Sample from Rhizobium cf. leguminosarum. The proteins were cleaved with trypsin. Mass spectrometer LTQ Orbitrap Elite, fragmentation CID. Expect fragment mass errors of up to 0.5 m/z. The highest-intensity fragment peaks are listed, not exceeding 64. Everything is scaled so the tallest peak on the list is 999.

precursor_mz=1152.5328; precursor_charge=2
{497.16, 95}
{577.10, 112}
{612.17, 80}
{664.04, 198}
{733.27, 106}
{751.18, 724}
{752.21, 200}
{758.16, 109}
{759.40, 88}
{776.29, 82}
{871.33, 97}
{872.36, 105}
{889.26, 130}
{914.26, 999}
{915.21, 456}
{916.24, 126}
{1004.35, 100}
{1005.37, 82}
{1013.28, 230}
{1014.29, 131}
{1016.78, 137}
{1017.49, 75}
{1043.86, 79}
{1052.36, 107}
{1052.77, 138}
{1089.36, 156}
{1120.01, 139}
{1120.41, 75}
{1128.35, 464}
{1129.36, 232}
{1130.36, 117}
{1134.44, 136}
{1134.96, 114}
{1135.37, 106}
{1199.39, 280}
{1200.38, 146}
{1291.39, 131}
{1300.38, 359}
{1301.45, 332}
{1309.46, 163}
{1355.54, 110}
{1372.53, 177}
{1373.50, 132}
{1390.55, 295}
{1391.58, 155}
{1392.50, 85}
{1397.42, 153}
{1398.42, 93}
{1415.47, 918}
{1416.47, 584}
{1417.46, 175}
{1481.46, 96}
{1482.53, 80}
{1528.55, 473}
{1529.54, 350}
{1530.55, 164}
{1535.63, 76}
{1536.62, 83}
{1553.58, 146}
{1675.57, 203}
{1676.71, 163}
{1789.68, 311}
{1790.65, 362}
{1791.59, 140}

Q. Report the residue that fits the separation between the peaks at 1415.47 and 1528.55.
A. Taking the difference yields 113.08, in agreement with leucine or isoleucine (L/I), residue mass 113.08.

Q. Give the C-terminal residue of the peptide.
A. That is arginine (R).

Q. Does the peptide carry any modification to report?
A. No, none to report.

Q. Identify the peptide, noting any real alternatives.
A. SLASGVNFIDTADVYSSGESER - very high, 99%

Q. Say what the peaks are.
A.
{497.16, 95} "b(6)-H2O"
{577.10, 112} "y(5)"
{612.17, 80} "b(7)-NH3"
{664.04, 198} "y(6)"
{733.27, 106} "y(7)-H2O"
{751.18, 724} "y(7)"
{752.21, 200} "y(7) M+1"
{758.16, 109} "unassigned"
{759.40, 88} "unassigned"
{776.29, 82} "b(8)"
{871.33, 97} "b(9)-H2O"
{872.36, 105} "b(9)-NH3"
{889.26, 130} "b(9)"
{914.26, 999} "y(8)"
{915.21, 456} "y(8) M+1"
{916.24, 126} "unassigned"
{1004.35, 100} "b(10)"
{1005.37, 82} "unassigned"
{1013.28, 230} "y(9)"
{1014.29, 131} "y(9) M+1"
{1016.78, 137} "y(19)²⁺"
{1017.49, 75} "unassigned"
{1043.86, 79} "unassigned"
{1052.36, 107} "y(20)²⁺"
{1052.77, 138} "unassigned"
{1089.36, 156} "unassigned"
{1120.01, 139} "unassigned"
{1120.41, 75} "unassigned"
{1128.35, 464} "y(10)"
{1129.36, 232} "y(10) M+1"
{1130.36, 117} "unassigned"
{1134.44, 136} "unassigned"
{1134.96, 114} "unassigned"
{1135.37, 106} "unassigned"
{1199.39, 280} "y(11)"
{1200.38, 146} "y(11) M+1"
{1291.39, 131} "b(13)"
{1300.38, 359} "y(12)"
{1301.45, 332} "y(12) M+1"
{1309.46, 163} "unassigned"
{1355.54, 110} "unassigned"
{1372.53, 177} "b(14)-H2O"
{1373.50, 132} "unassigned"
{1390.55, 295} "b(14)"
{1391.58, 155} "b(14) M+1"
{1392.50, 85} "unassigned"
{1397.42, 153} "y(13)-H2O"
{1398.42, 93} "unassigned"
{1415.47, 918} "y(13)"
{1416.47, 584} "y(13) M+1"
{1417.46, 175} "unassigned"
{1481.46, 96} "unassigned"
{1482.53, 80} "unassigned"
{1528.55, 473} "y(14)"
{1529.54, 350} "y(14) M+1"
{1530.55, 164} "unassigned"
{1535.63, 76} "b(15)-H2O"
{1536.62, 83} "b(15)-NH3"
{1553.58, 146} "b(15)"
{1675.57, 203} "y(15)"
{1676.71, 163} "y(15) M+1"
{1789.68, 311} "y(16)"
{1790.65, 362} "y(16) M+1"
{1791.59, 140} "unassigned"

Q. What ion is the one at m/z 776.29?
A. You are looking at b(8) at m/z 776.29, which corresponds to the first 8 residues (SLASGVNF), charge 1+.